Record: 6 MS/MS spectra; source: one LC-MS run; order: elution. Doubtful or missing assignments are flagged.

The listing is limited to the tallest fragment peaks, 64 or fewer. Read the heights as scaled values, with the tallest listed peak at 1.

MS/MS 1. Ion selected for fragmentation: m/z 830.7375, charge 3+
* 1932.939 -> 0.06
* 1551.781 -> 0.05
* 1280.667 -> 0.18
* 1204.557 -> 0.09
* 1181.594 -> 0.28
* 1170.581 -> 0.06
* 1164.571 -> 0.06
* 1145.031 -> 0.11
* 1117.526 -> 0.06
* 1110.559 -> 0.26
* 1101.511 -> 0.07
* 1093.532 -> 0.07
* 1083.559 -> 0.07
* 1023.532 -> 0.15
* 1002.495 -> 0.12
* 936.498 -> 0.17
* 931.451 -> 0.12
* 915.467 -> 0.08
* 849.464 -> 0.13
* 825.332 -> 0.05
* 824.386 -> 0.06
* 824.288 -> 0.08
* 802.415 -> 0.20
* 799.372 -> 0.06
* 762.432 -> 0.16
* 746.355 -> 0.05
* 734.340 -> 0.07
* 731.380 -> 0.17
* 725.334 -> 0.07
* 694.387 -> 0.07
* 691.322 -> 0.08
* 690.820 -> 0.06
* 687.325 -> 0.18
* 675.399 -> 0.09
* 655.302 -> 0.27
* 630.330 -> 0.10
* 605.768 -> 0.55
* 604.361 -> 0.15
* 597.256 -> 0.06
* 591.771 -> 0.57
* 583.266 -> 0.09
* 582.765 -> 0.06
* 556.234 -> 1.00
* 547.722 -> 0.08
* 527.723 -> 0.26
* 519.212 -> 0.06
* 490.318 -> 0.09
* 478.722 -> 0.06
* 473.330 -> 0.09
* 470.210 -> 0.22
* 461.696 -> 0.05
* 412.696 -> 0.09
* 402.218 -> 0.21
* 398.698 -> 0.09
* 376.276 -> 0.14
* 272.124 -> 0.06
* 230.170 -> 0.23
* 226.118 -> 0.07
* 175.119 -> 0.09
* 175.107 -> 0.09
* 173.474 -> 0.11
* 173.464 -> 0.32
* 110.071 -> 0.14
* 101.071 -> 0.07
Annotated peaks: 110.071 imm(H), 230.170 intact tag, 272.124 int DGV, 376.276 y1, 402.218 b2, 412.696 b6(2+), 461.696 b7-NH3(2+), 470.210 b7(2+), 490.318 y2, 519.212 b8-NH3(2+), 527.723 b8(2+), 547.722 b9-NH3(2+), 556.234 b9(2+), 597.256 b10-NH3(2+), 604.361 y3, 605.768 b10(2+), 655.302 b11(2+), 675.399 y4, 687.325 b5, 690.820 b12(2+), 691.322 b12(2+)+i, 725.334 b13-H2O(2+), 734.340 b13(2+), 762.432 y5, 824.386 b6, 849.464 y6, 936.498 y7, 1023.532 y8, 1093.532 y9-NH3, 1110.559 y9, 1164.571 y10-NH3, 1181.594 y10, 1280.667 y11, 1551.781 y14
Best candidate: [+229.1629]-GN[+0.9840]GNNHDDGVVASSSSSANNK[+229.1629]
Confidence: 0.95
Other contenders: none close
Protein match: Nudix hydrolase domain-containing protein (CTHT_0071040, G0SFJ3)
Observed mass: 2489.191 Da

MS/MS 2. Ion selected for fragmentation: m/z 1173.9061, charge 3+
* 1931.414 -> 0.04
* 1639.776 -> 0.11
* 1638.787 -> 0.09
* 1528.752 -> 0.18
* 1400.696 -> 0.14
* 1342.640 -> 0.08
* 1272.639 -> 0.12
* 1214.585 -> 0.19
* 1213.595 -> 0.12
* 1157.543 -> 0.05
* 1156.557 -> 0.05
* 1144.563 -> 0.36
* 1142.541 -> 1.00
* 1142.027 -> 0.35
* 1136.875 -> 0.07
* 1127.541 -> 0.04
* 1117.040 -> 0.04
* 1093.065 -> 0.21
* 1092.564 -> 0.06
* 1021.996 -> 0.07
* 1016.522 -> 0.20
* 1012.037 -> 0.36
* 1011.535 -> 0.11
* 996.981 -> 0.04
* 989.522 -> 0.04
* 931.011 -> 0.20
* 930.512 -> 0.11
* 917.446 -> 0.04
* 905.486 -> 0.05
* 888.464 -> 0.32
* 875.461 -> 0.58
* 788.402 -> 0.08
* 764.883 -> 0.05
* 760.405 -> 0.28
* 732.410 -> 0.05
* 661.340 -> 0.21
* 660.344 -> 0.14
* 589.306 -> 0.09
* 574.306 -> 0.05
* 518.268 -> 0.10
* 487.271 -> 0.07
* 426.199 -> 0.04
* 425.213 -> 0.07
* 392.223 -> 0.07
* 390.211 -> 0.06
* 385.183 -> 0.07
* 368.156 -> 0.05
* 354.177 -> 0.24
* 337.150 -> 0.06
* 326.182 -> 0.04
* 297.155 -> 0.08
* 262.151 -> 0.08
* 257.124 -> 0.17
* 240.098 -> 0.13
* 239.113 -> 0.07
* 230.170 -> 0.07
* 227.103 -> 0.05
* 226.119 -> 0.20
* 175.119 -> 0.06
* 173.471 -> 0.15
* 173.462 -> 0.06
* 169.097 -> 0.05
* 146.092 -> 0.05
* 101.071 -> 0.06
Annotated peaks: 101.071 imm(Q), 169.097 int PA, 175.119 y1, 226.119 int QP, 227.103 int PE, 230.170 intact tag, 257.124 int QQ, 262.151 y2, 297.155 int QPA, 354.177 int QQP, 385.183 int QQQ, 390.211 y3, 425.213 int QQPA, 426.199 int PAQQ[+0.9840], 487.271 b2, 518.268 y4, 574.306 b3, 589.306 y5, 660.344 y6, 661.340 b4, 732.410 a5, 760.405 b5, 788.402 y7, 888.464 b6, 1016.522 b7, 1127.541 b8-NH3, 1213.595 y11, 1272.639 b9, 1342.640 y12, 1400.696 b10, 1528.752 b11, 1638.787 y15
Best candidate: [+229.1629]-EQSSVQQQQQQPQQPAQQ[+0.9840]APEQQAAQQSR
Confidence: 0.70
Other contenders: [+229.1629]-EQSSVQQQQQQPQQPAQQAPEQ[+0.9840]QAAQQSR (prob. 0.25)
These differ only in where the modification sits.
Protein match: Mitochondrial respiratory chain complexes assembly protein rca1-like protein (CTHT_0029080, G0S820)
Observed mass: 3518.696 Da

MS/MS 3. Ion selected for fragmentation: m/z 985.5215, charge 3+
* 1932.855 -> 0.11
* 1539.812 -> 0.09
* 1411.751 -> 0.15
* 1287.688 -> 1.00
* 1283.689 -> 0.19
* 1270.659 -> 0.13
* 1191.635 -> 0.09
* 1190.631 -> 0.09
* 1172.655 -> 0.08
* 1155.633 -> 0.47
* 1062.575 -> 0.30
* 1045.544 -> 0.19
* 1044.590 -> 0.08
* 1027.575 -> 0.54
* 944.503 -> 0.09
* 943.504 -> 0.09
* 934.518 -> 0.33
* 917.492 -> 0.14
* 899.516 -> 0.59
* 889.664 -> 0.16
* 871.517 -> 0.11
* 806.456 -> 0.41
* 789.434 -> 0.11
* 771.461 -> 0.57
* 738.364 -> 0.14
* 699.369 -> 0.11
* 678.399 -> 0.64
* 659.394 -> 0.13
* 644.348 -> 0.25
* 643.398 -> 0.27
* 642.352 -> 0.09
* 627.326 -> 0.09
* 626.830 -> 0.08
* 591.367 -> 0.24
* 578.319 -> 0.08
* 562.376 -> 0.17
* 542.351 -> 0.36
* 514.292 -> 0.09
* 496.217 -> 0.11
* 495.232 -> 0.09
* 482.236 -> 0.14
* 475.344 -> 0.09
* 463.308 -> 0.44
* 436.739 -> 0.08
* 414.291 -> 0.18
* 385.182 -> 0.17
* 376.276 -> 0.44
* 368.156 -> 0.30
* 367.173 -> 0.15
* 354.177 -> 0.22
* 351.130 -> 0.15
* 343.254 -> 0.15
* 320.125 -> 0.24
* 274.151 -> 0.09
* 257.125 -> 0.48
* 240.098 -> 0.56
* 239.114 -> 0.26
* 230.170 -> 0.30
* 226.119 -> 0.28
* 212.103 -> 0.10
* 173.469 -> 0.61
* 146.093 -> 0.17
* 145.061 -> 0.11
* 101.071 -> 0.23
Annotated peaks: 101.071 imm(Q), 226.119 int QP, 230.170 intact tag, 257.125 int QQ, 343.254 b1, 354.177 int QQP, 376.276 y1, 385.182 int QQQ, 414.291 b2, 463.308 y2, 482.236 int QQQP, 542.351 b3, 591.367 y3, 643.398 b4, 644.348 y9(2+), 678.399 y4, 699.369 y10-H2O(2+), 771.461 b5, 789.434 y5-NH3, 806.456 y5, 871.517 a6, 899.516 b6, 917.492 y6-NH3, 934.518 y6, 1027.575 b7, 1045.544 y7-NH3, 1062.575 y7, 1155.633 b8, 1190.631 y8, 1191.635 y8+i, 1270.659 y9-NH3, 1283.689 b9, 1287.688 y9, 1411.751 b10, 1539.812 b11
Best candidate: [+229.1629]-LAQTQQQQQQQQPQQQQSQSK[+229.1629]
Confidence: 0.99
Other contenders: none close
Protein match: Uncharacterized protein (CTHT_0035080, G0S6P1)
Observed mass: 2953.543 Da

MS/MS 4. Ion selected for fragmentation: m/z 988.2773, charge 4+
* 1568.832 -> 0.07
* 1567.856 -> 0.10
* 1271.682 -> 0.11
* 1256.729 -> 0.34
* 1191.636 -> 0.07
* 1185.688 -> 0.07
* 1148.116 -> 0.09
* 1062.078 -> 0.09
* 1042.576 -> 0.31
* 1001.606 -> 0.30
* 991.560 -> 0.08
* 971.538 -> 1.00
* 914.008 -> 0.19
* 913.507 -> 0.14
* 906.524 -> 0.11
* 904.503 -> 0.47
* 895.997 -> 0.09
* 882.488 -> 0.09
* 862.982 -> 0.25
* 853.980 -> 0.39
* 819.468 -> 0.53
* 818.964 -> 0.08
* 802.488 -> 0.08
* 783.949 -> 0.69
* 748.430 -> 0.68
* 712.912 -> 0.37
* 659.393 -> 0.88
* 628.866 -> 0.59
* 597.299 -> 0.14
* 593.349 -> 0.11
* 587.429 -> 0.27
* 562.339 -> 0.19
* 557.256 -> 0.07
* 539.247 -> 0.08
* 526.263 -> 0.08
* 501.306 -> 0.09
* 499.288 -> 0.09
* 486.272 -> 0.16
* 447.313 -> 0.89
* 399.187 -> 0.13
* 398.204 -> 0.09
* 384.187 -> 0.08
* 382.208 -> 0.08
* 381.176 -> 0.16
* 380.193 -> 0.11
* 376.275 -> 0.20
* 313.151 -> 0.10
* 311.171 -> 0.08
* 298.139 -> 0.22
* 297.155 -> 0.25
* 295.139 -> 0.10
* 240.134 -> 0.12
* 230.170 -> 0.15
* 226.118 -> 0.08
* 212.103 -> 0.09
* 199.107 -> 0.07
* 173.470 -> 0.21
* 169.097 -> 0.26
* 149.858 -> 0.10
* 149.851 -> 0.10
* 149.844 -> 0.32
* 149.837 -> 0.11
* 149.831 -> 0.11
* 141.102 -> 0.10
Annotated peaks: 141.102 int AP-CO, 169.097 int AP, 199.107 int TP, 212.103 int NP, 230.170 intact tag, 240.134 int APA, 295.139 int PTN-H2O, 297.155 int PAQ, 298.139 int PAE, 311.171 int APAA, 313.151 int PTN, 376.275 y1, 382.208 int PAAAA, 384.187 int SPAQ, 398.204 int PAQT, 399.187 int TPAE, 447.313 y2, 486.272 y7(2+), 501.306 b5(2+), 526.263 int PAQTQ, 557.256 int PAETAS, 562.339 y3, 587.429 b1, 593.349 b7(2+), 597.299 int PAQTQA, 628.866 b8(2+), 659.393 y4, 712.912 b10(2+), 748.430 b11(2+), 783.949 b12(2+), 819.468 b13(2+), 853.980 b14-H2O(2+), 862.982 b14(2+), 904.503 b15-H2O(2+), 913.507 b15(2+), 914.008 b15(2+)+i, 971.538 y7, 1001.606 b5, 1042.576 y8, 1062.078 b18(2+), 1148.116 b20(2+), 1185.688 b7, 1191.636 b21(2+), 1256.729 b8, 1271.682 y10
Best candidate: [+229.1629]-K[+229.1629]PSTEPSAPAAAASTPAETASPAQTQAPTNPN[+0.9840]AK[+229.1629] at M+1
Confidence: 0.85
Other contenders: none close
Protein match: Eukaryotic translation initiation factor 2A (CTHT_0017410, G0S2J1)
Observed mass: 3949.080 Da (M+1 peak)

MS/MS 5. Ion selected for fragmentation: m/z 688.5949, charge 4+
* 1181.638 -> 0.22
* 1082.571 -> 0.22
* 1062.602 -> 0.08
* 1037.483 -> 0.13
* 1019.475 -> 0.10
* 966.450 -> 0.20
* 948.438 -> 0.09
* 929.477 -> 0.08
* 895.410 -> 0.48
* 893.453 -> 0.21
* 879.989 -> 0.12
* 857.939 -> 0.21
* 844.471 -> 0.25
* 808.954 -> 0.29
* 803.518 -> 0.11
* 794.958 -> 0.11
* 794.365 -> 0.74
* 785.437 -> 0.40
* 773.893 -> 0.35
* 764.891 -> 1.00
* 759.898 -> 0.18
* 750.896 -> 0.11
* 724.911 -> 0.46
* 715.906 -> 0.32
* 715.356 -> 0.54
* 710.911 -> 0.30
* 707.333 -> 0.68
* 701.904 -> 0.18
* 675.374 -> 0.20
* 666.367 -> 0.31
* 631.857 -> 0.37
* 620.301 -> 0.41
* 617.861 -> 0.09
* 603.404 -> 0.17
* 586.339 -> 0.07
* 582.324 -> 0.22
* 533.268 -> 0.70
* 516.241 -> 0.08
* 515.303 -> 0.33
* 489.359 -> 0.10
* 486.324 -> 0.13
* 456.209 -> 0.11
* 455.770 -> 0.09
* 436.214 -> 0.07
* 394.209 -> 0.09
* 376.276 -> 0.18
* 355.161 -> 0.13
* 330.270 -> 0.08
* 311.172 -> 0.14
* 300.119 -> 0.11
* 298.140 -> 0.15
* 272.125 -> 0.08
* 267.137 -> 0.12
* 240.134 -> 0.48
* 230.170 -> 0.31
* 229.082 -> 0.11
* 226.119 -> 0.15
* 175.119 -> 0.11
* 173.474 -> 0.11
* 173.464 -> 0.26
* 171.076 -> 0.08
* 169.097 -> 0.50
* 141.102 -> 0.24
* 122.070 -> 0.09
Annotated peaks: 141.102 int AP-CO, 169.097 int AP, 175.119 y1, 230.170 intact tag, 240.134 int APA, 267.137 y5(2+), 272.125 int SSP, 311.172 int PAAA, 355.161 int DAPA, 436.214 y4, 455.770 b7(2+), 515.303 b3, 516.241 y5-NH3, 533.268 y5, 582.324 b10-H3PO4(2+), 586.339 b4, 620.301 y6, 631.857 b11-H3PO4(2+), 675.374 b12-H3PO4(2+), 707.333 y7, 715.356 b12-H2O(2+), 724.911 b13-H3PO4(2+), 764.891 b13-H2O(2+), 773.893 b13(2+), 794.365 y8, 808.954 b15-H3PO4(2+), 844.471 b16-H3PO4(2+), 857.939 b15(2+), 879.989 b17-H3PO4(2+), 893.453 b16(2+), 895.410 y9, 948.438 y10-H2O, 966.450 y10, 1019.475 y11-H2O, 1037.483 y11
Best candidate: [+229.1629]-LGDAPARPSS[+79.9663]VSVPAAATSSSPSSSR
Confidence: 0.60
Other contenders: [+229.1629]-LGDAPARPS[+79.9663]SVSVPAAATSSSPSSSR (prob. 0.35)
These differ only in where the modification sits.
Protein match: Uncharacterized protein (CTHT_0009570, G0S0C9)
Observed mass: 2750.350 Da

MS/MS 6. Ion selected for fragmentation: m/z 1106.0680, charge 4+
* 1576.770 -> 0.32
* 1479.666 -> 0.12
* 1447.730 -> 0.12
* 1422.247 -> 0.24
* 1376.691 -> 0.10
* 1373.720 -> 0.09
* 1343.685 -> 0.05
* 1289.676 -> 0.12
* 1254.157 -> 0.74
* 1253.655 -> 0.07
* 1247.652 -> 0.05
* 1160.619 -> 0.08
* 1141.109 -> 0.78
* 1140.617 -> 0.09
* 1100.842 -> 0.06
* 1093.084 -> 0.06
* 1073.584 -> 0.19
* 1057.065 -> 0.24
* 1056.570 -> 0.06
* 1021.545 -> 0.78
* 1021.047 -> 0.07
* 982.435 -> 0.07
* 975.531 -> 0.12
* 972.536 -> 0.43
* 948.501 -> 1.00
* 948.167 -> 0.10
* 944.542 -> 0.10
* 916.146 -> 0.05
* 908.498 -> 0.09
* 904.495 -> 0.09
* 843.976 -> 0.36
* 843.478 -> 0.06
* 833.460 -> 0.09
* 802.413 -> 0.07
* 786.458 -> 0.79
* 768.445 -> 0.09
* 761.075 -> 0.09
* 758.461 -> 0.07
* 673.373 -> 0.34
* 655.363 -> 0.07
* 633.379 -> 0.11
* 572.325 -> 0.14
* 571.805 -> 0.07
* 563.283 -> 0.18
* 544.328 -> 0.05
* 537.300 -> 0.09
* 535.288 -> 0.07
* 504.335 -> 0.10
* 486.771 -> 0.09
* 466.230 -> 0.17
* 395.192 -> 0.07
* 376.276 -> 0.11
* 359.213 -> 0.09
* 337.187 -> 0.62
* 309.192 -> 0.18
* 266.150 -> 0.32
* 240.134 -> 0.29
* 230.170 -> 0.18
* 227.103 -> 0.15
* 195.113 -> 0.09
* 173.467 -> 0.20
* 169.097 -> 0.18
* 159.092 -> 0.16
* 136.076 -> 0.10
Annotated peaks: 159.092 imm(W), 169.097 int PA, 195.113 int PP, 227.103 int EP, 230.170 intact tag, 240.134 int PAA, 266.150 int PPA, 337.187 int PPAA, 376.276 y1, 395.192 int AEPP, 466.230 int PAAPE, 504.335 y2, 544.328 a3, 563.283 int PPAAPE, 572.325 b3, 633.379 y3, 655.363 b4-H2O, 673.373 b4, 758.461 a5, 761.075 y17(3+), 768.445 b5-H2O, 786.458 b5, 833.460 y5, 843.976 y11(2+), 904.495 y6, 908.498 y12(2+), 916.146 y22(3+), 944.542 a6, 948.501 y23(3+), 972.536 b6, 975.531 y7, 1021.545 y14(2+), 1057.065 y15(2+), 1073.584 b7, 1141.109 y17(2+), 1160.619 b8, 1247.652 b9, 1254.157 y19(2+), 1289.676 y20(2+), 1373.720 y22(2+), 1376.691 b10, 1422.247 y23(2+), 1447.730 b11, 1576.770 b12
Best candidate: [+229.1629]-DNLTLWTSSEAEPPAAPEPAAPEEPK[+229.1629]QEAAAEEQK[+229.1629] at M+2
Confidence: 0.99
Other contenders: none close
Protein match: Putative 14-3-3 protein (CTHT_0054410, G0SBQ5)
Observed mass: 4420.243 Da (M+2 peak)

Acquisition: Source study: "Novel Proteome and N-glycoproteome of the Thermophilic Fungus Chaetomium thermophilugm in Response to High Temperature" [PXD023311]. Sample organism: Thermochaetoides thermophila. Sample details: strain: CGMCC 3.17990; material: mycelium; medium: CCM medium; time: 3 days growth; temperature: 30, 50 and 55 °C mixed in one TMT set; fraction: 1. The digest was prepared with trypsin. Run on Q Exactive Plus, fragmented with HCD.